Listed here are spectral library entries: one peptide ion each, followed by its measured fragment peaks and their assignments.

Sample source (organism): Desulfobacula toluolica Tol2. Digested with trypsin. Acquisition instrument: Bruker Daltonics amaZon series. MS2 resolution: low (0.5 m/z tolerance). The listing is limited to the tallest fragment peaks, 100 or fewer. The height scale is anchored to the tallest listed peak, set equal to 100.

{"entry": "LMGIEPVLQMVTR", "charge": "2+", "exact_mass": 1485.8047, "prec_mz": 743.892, "data": [[168.79, 4], [216.89, 2], [244.98, 5, "b2"], [273.87, 2], [275.99, 6, "y2"], [299.97, 3], [301.96, 12, "b3"], [356.08, 2], [375.28, 2, "y3"], [386.03, 4], [387.16, 17, "a4"], [389.14, 2], [402.97, 2], [413.09, 10], [415.11, 9, "b4"], [424.21, 2], [431.09, 4], [442.22, 4], [451.22, 3], [466.61, 2], [468.18, 5], [472.28, 2, "y8++"], [472.77, 5], [498.24, 7], [500.23, 2], [506.22, 11, "y4"], [516.22, 13, "a5"], [526.18, 7, "b5-H2O"], [544.19, 32, "b5"], [613.18, 3], [614.21, 2], [621.93, 11, "y11++"], [634.28, 17, "y5"], [678.60, 3], [683.76, 2], [687.87, 3], [688.40, 3], [692.27, 2], [714.41, 2], [723.01, 2], [726.68, 5], [731.64, 2], [732.68, 2], [734.26, 4], [734.95, 7, "prec-H2O++"], [735.32, 18], [738.72, 4], [740.33, 2, "b7"], [741.72, 10], [768.01, 3], [768.76, 3], [814.61, 2], [818.83, 2], [824.21, 3], [825.62, 3], [846.42, 4, "y7"], [853.45, 7, "b8"], [855.24, 4], [864.11, 4], [903.55, 3], [927.90, 4], [941.01, 3], [943.52, 100, "y8"], [981.57, 9, "b9"], [1003.81, 2], [1006.95, 2], [1007.40, 3], [1022.81, 2], [1034.35, 2], [1053.27, 7], [1072.59, 50, "y9"], [1112.66, 2, "b10"], [1211.66, 8, "b11"], [1242.79, 4], [1243.78, 6]]}
Chance of being right: 99%

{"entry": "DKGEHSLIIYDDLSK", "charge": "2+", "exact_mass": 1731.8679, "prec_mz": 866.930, "data": [[225.95, 2], [347.25, 7, "y3"], [430.00, 4], [462.31, 24, "y4"], [489.82, 2], [543.21, 2], [567.23, 9, "b5"], [577.26, 2, "y5"], [578.31, 3], [585.21, 2], [653.34, 2], [654.40, 4, "b6"], [711.01, 2], [715.81, 2], [727.21, 3], [736.80, 2], [737.93, 3], [740.39, 13, "y6"], [750.34, 3, "b7-NH3"], [750.97, 2], [767.28, 2, "b7"], [768.30, 3], [794.05, 8, "b14++"], [801.81, 2], [809.86, 59, "y14++"], [812.23, 3], [812.91, 3], [816.23, 2], [819.41, 5], [819.82, 2], [840.83, 8], [853.45, 19, "y7"], [856.84, 2], [858.33, 100, "prec-H2O++"], [880.42, 8, "b8"], [914.41, 2], [966.47, 5, "y8"], [967.49, 3, "y8 isotope"], [993.52, 14, "b9"], [1064.61, 2], [1079.56, 2, "y9"], [1156.70, 6, "b10"], [1166.89, 3], [1167.56, 3], [1167.83, 3], [1244.61, 2], [1271.74, 21, "b11"], [1303.97, 2], [1304.72, 3], [1305.97, 2], [1307.83, 2], [1386.70, 4, "b12"], [1387.73, 4, "b12 isotope"], [1388.63, 3], [1433.82, 3], [1489.62, 42, "y13"], [1500.76, 2], [1587.84, 2], [1604.69, 20], [1658.21, 5], [1696.80, 18]]}
Chance of being right: 99%

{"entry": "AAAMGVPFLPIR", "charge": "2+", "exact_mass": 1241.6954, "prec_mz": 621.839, "data": [[174.81, 2], [213.73, 1], [269.02, 2], [270.62, 2], [317.15, 1], [357.01, 1], [359.05, 1], [370.13, 2], [373.81, 2], [385.23, 16, "y3"], [402.09, 2, "b5"], [404.01, 1], [408.33, 1], [424.41, 1], [425.24, 6], [430.28, 2], [456.09, 2], [473.30, 6, "a6"], [483.26, 5, "b6-H2O"], [498.16, 2], [500.07, 2], [501.14, 85, "b6"], [515.04, 3], [515.54, 2], [550.01, 1], [550.84, 4, "y10++"], [612.91, 2], [617.21, 2], [618.21, 3], [631.21, 2], [640.26, 13], [641.82, 1], [649.44, 1], [657.21, 2], [663.61, 2], [675.81, 1], [680.41, 2], [685.22, 1], [686.32, 1], [688.26, 2], [688.66, 2], [689.28, 5], [699.21, 2], [704.09, 58], [742.47, 100, "y6"], [803.35, 2], [817.61, 1], [841.61, 3, "y7"], [858.41, 10, "b9"], [867.41, 1], [898.59, 7, "y8"], [1068.64, 3, "b11"]]}
Chance of being right: 99%

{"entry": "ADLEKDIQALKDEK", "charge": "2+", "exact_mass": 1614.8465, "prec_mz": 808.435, "data": [[221.85, 4], [239.85, 3], [257.91, 14], [275.94, 17, "y2"], [391.15, 7, "y3"], [429.52, 3], [594.24, 10, "y10++"], [594.87, 5], [595.51, 4], [642.62, 6], [650.45, 4], [659.42, 3], [670.81, 10, "b12++"], [671.30, 7], [672.40, 17, "b6"], [703.32, 8, "y6"], [706.42, 16, "y12-H2O++"], [715.10, 100, "y12++"], [721.22, 4], [735.56, 22, "b13++"], [744.49, 46], [760.79, 8], [768.93, 5], [773.41, 3], [785.45, 5, "b7"], [786.55, 3, "b7 isotope"], [790.91, 3], [795.41, 3], [798.27, 5], [799.46, 88, "prec-H2O++"], [799.83, 62], [802.34, 3], [806.15, 4], [831.38, 3, "y7"], [832.52, 4], [852.36, 7], [853.77, 6], [913.54, 4, "b8"], [932.62, 3], [944.56, 22, "y8"], [984.51, 4, "b9"], [1042.42, 3], [1050.41, 4], [1059.69, 5, "y9"], [1060.45, 3], [1061.64, 3], [1097.55, 4, "b10"], [1099.56, 4], [1225.65, 8, "b11"], [1226.02, 5], [1287.41, 3], [1322.76, 3, "b12-H2O"], [1323.67, 5, "b12-NH3"], [1340.79, 39, "b12"], [1471.81, 4], [1507.82, 7]]}
Chance of being right: 99%